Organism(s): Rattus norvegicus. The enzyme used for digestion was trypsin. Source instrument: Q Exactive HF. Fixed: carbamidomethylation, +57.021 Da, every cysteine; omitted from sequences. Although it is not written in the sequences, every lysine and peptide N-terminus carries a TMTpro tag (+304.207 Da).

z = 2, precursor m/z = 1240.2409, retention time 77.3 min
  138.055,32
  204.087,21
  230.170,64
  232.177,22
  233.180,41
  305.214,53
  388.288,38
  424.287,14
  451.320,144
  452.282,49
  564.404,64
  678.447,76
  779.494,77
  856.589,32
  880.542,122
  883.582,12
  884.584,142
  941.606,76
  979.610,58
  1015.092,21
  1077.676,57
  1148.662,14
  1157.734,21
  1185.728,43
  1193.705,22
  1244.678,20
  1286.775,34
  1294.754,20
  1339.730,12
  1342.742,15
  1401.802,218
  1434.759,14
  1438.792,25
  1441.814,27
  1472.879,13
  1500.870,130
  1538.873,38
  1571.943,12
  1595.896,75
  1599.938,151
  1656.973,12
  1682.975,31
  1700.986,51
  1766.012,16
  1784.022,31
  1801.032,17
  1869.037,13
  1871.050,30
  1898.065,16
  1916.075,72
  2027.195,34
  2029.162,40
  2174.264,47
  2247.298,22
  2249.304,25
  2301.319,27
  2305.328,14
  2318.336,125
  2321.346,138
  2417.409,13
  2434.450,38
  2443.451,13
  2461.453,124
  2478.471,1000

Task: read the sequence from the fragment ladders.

The precursor at m/z 1240.2409, charge 2+, has a neutral mass of 2478.467 Da.

The y-ion series, read from the C-terminus, with a start of 19.018 (water plus a proton):
y1 451.320: +432.302 = K(+304.21)
y2 564.404: +113.084 = L/I
y3 678.447: +114.043 = N
y4 779.494: +101.047 = T
y5 880.542: +101.048 = T
y6 979.610: +99.068 = V
y8 1193.705: +214.095 = a gap consistent with D + V
y9 1294.754: +101.049 = T
y10 1441.814: +147.060 = F
y11 1538.873: +97.059 = P
y12 1595.896: +57.023 = G
End of the y ladder to MH+: 883.58 = a gap consistent with F + K(+304.21), after taking off the terminal +304.21

Start at 1.007 (a proton) and follow the b series from the N-terminus:
b1 452.282: +451.275 = F with the terminal +304.21
b2 884.584: +432.302 = K(+304.21)
b3 941.606: +57.022 = G
b5 1185.728: +244.122 = a gap consistent with F + P, or L/I + M
b6 1286.775: +101.047 = T
b7 1401.802: +115.027 = D
b8 1500.870: +99.068 = V
b9 1599.938: +99.068 = V
b10 1700.986: +101.048 = T
b12 1916.075: +215.089 = a gap consistent with N + T, or Q + S
b13 2029.162: +113.087 = L/I
Gap from the last b ion to MH+ - H2O: 432.30 = K(+304.21)

This spectrum was matched to FKGPFTDVVTTNLK, which has a computed mass of 2478.467 Da. Caveat: nothing in these steps tells L from I.

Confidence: 0.99
Peaks accounted for:
451.320: y1
564.404: y2
678.447: y3
779.494: y4
880.542: y5
979.610: y6
1193.705: y8
1294.754: y9
1441.814: y10
1538.873: y11
1595.896: y12
452.282: b1
884.584: b2
941.606: b3
1185.728: b5
1286.775: b6
1401.802: b7
1500.870: b8
1599.938: b9
1700.986: b10
1916.075: b12
2029.162: b13
1015.092: b13^2
1682.975: b10-H2O
1784.022: b11-H2O
1898.065: b12-H2O
424.287: a1
856.589: a2
1157.734: a5
1472.879: a8
1571.943: a9
305.214: intact tag